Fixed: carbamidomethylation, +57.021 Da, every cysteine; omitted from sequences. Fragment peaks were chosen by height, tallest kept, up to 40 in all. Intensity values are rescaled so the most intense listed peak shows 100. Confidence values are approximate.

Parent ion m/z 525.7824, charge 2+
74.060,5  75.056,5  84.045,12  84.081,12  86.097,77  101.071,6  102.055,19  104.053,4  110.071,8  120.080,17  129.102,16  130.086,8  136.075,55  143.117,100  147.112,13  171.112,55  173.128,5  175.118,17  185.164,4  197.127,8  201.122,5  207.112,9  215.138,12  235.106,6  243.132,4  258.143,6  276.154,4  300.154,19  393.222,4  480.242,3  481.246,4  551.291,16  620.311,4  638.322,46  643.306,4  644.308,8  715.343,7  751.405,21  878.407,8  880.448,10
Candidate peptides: {"GLEISGTFAR": "secure, 99%"}
Modified residues: none; Explained intensity: 70%; Bonds covered: 6 of 9; Protein match: AP complex subunit beta (AP1B1, A0A671V489); Observed mass: 1049.550 Da; Residues the ladder does not order: G1-L2, G6-T7, F8-A9
Peak labels: 74.060: imm. T | 84.045: imm. E-H2O | 86.097: imm. L/I | 102.055: imm. E | 120.080: imm. F | 143.117: a(2) | 171.112: b(2) | 173.128: int(IS-CO) | 175.118: y(1) | 201.122: int(IS) | 215.138: int(LE-CO) | 243.132: int(LE) | 258.143: int(ISG) | 300.154: b(3) | 393.222: y(3) | 551.291: y(5) | 620.311: y(6)-H2O | 638.322: y(6) | 751.405: y(7) | 880.448: y(8)

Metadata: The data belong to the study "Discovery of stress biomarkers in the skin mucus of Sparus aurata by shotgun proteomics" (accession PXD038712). Species sampled: Sparus aurata. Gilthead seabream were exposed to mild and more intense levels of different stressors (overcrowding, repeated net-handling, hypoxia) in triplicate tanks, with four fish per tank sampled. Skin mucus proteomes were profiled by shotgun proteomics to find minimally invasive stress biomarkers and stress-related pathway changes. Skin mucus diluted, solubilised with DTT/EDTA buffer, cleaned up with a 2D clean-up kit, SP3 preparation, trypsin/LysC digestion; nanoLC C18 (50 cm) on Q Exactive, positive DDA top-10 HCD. The sample: material: skin mucus; treatment: hypoxia. Cleaved with trypsin. Recorded on Q Exactive.